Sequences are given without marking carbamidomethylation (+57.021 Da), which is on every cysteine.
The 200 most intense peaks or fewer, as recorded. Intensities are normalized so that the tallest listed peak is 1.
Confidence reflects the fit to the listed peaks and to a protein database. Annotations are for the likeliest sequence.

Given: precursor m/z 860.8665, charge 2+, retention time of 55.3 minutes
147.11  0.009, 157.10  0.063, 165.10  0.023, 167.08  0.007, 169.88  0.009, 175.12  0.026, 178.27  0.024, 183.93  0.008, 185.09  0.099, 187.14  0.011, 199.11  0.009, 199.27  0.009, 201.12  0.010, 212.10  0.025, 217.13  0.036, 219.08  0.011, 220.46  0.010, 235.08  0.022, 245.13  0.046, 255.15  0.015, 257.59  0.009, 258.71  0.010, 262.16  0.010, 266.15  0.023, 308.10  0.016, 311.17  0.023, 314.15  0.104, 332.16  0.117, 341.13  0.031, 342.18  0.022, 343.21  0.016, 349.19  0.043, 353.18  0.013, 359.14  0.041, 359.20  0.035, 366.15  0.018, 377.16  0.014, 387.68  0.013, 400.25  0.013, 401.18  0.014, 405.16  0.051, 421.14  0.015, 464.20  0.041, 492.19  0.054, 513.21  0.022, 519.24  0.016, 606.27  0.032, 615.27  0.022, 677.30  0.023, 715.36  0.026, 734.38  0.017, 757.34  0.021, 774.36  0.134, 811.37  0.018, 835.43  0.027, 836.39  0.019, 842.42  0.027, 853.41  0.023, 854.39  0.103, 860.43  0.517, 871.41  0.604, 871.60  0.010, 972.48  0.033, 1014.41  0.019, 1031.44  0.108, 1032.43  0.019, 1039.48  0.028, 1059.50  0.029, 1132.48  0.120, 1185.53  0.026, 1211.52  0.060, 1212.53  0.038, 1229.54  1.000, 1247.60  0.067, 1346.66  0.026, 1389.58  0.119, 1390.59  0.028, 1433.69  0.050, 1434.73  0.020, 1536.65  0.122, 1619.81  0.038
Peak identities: 175.12: y1; 359.20: y3; 519.24: y4; 606.27: y5; 677.30: y6; 774.36: y7; 387.68: y7(2+); 871.41: y8; 1031.44: y9; 1132.48: y10; 1229.54: y11; 615.27: y11(2+); 1389.58: y12; 1536.65: y13; 185.09: b2; 332.16: b3; 492.19: b4; 342.18: y3-17; 757.34: y7-17; 853.41: y8-18; 854.39: y8-17; 1014.41: y9-17; 1211.52: y11-18; 167.08: b2-18; 314.15: b3-18; 157.10: a2; 464.20: a4; 199.11: int. PT; 217.13: int. PF-28; 245.13: int. PF; 266.15: int. PPA; 308.10: int. FC; 341.13: int. CPT-18; 353.18: int. PPAS; 359.14: int. CPT; 405.16: int. PFC; 513.21: int. PPASC; 1212.53: y11-18 M+1
What it could be: {"SPFCPTCPPASCPSR": "99%"}
PTMs: only the fixed ones
Chemical formula: C71H109N21O23S3
Error: +1.0 ppm
Explained intensity: 71%
Backbone bonds with an ion: 12 of 14
Observed mass: 1719.718 Da
Order taken from the database: S1-P2, P13-S14

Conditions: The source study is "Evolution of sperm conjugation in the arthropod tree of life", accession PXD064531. The protease here was trypsin. Spectrometer: Orbitrap Fusion Lumos.